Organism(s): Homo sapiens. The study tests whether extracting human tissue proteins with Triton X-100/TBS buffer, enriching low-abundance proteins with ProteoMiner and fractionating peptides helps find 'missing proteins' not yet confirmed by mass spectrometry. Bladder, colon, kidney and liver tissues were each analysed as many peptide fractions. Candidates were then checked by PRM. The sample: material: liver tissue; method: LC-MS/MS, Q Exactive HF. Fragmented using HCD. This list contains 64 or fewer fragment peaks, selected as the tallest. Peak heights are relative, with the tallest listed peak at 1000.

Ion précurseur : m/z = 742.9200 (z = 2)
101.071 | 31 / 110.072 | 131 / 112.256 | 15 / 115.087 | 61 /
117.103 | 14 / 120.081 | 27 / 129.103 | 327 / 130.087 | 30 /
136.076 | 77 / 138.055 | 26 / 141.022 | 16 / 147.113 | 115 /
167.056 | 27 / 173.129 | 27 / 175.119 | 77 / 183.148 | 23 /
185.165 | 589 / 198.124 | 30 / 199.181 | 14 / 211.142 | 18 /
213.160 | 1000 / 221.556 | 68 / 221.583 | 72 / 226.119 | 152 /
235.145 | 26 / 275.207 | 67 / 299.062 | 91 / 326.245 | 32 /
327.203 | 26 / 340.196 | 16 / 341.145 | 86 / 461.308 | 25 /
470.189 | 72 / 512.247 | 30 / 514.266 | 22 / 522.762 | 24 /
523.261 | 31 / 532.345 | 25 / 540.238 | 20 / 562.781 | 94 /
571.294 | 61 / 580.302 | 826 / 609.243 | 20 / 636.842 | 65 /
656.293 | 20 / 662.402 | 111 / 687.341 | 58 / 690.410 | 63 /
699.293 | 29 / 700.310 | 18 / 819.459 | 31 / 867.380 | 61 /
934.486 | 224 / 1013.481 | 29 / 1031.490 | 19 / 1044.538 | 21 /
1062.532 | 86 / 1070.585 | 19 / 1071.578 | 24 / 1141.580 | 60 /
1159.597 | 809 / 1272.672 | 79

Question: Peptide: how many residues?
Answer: It has 14 residues.

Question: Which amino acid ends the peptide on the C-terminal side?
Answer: Lysine, written K.

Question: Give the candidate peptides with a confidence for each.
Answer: VIIPQDESAASVKK
Reliability: very high

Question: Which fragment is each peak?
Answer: 213.16 -> b2; 580.30 -> y11++; 1159.60 -> y11; 185.17 -> a2; 129.10 -> y1-H2O; 934.49 -> y9; 226.12 -> int(PQ); 147.11 -> y1; 1062.53 -> y10; 341.15 -> int(PQD); 1272.67 -> y12; 470.19 -> int(PQDE); 275.21 -> y2; 636.84 -> y12++; 690.41 -> y7; 571.29 -> y11-H2O++; 1141.58 -> y11-H2O; 326.25 -> b3; 101.07 -> imm(Q); 819.46 -> y8; 523.26 -> y10-NH3++; 130.09 -> y1-NH3; 198.12 -> int(PQ-CO); 461.31 -> y4; 532.35 -> y5; 183.15 -> int(IP-CO); 1044.54 -> y10-H2O; 211.14 -> int(IP)

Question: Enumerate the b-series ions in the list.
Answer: b2 and b3.

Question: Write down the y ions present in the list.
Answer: y1, y2, y4, y5, y7, y8, y9, y10, y11 and y12.

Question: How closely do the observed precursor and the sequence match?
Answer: Calc. m/z 742.9196, error +0.6 ppm.